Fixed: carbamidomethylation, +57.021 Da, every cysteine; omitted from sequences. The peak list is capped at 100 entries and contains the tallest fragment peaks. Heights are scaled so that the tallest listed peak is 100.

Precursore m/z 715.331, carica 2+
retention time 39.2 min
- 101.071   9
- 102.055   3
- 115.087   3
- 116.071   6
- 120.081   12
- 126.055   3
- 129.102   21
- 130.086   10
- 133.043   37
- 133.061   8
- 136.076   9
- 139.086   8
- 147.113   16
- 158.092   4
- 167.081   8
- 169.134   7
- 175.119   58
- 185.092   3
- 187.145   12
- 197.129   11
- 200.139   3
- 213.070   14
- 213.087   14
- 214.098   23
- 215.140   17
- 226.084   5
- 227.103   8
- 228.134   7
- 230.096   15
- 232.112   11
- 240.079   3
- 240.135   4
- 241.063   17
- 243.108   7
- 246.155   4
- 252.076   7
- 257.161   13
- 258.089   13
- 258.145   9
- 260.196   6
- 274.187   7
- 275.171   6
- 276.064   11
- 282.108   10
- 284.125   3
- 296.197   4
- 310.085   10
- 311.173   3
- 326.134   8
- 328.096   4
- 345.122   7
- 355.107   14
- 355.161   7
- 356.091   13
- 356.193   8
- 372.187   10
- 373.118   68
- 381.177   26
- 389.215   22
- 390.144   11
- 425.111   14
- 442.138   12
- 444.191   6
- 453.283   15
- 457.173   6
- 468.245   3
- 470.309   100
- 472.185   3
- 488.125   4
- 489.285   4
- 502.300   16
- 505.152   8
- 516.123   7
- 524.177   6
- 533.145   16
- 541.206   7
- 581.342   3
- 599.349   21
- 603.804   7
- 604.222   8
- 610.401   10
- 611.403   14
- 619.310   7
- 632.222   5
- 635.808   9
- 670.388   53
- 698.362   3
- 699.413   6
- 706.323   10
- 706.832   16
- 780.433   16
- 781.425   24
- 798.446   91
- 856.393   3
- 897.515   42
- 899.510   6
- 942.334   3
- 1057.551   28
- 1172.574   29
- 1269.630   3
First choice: CPDCVQAEPVVR
How sure: firm
Calculated mass: 1428.6490 Da
Intensity explained: 60%
Bond coverage: 10 of 11
Measured neutral mass: 1428.647 Da
Peak assignments: 470.309 y4 | 798.446 y7 | 373.118 b3 | 175.119 y1 | 670.388 y6 | 897.515 y8 | 133.043 a1 | 1172.574 y10 | 1057.551 y9 | 781.425 y7-NH3 | 599.349 y5 | 706.832 precursor-H2O²⁺+i | 780.433 y7-H2O | 533.145 b4 | 230.096 a2 | 453.283 y4-NH3 | 213.087 internal PD | 355.107 b3-H2O | 257.161 y2-NH3 | 258.089 b2 | 197.129 internal PV | 276.064 internal DC | 706.323 precursor-H2O²⁺ | 101.071 Imm-Q | 604.222 a5 | 505.152 a4 | 227.103 internal EP | 345.122 a3 | 274.187 y2 | 228.134 internal VQ | 169.134 internal PV-CO | 632.222 b5 | 296.197 internal PVV | 158.092 y1-NH3 | 185.092 internal PD-CO | 581.342 y5-H2O | 240.079 b2-H2O | 200.139 internal VQ-CO | 472.185 internal PDCV | 1269.630 y11 | 102.055 Imm-E

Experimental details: The origin of the sample is Homo sapiens. Experimental condition: material: primary macrophages; treatment: influenza A virus infection (H3N2 Udorn); time: 6 h; extract: phosphopeptide enrichment (iron affinity); method: Q Exactive positive DDA top10 HCD, 110 min gradient. Fragmentation: HCD.